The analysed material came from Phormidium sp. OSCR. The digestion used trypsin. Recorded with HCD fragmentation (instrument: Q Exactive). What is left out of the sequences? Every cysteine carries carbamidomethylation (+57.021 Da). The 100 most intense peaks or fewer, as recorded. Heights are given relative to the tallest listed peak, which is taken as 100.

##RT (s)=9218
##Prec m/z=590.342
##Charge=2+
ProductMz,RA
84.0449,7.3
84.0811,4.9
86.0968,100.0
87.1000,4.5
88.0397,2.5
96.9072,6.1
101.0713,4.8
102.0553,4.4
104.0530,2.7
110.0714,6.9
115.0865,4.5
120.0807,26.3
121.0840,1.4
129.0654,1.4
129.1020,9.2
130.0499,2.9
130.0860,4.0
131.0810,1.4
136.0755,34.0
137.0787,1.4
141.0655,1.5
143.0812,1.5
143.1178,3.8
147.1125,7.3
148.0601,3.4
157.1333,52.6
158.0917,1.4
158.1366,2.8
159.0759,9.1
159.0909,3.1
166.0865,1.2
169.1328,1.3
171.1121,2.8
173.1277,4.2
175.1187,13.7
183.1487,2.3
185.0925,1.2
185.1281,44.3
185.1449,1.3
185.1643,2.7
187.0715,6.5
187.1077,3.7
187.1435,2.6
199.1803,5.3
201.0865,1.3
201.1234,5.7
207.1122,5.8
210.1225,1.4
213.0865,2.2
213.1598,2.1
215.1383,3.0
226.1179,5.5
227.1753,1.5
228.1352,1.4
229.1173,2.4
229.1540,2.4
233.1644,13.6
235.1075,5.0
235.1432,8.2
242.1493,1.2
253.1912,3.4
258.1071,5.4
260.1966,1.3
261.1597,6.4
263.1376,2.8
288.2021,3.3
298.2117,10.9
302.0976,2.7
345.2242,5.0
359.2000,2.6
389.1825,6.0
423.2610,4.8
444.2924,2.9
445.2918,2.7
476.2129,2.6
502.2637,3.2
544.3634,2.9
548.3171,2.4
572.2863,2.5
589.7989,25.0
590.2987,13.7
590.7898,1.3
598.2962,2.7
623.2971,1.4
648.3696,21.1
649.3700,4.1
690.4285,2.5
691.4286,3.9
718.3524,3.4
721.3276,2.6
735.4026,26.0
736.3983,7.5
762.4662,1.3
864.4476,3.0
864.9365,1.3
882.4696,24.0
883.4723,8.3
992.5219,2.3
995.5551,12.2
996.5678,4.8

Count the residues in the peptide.
10 residues long.

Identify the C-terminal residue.
The residue is lysine (K).

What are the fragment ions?
147.1125 = y1, 260.1966 = y2, 423.2610 = y3, 648.3696 = y5, 735.4026 = y6, 882.4696 = y7, 995.5551 = y8, 185.1281 = b2, 298.2117 = b3, 129.1020 = y1-H2O, 130.0860 = y1-NH3, 359.2000 = y6-H2O^2, 157.1333 = a2, 185.0925 = int(SP), 199.1803 = int(LL-CO), 207.1122 = int(FS-CO), 226.1179 = int(PQ), 227.1753 = int(LL), 233.1644 = int(LF-CO), 235.1075 = int(FS), 261.1597 = int(LF), 389.1825 = int(PQY), 476.2129 = int(SPQY), 502.2637 = int(PQYL), 84.0449 = Q-NH3 immonium, 84.0811 = K-NH3 immonium, 86.0968 = L/I immonium, 101.0713 = Q immonium, 120.0807 = F immonium, 136.0755 = Y immonium, 87.1000 = L/I immonium isotope, 121.0840 = F immonium isotope, 137.0787 = Y immonium isotope, 158.1366 = a2 isotope, 649.3700 = y5 isotope, 883.4723 = y7 isotope

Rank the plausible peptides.
ALLFSPQYLK (99%)

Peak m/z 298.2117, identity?
m/z 298.2117 is assigned as b3, that is, the first 3 residues (ALL), charge 1+.

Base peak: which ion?
The identity of the m/z 86.0968 peak is L/I immonium: the immonium ion of leucine or isoleucine.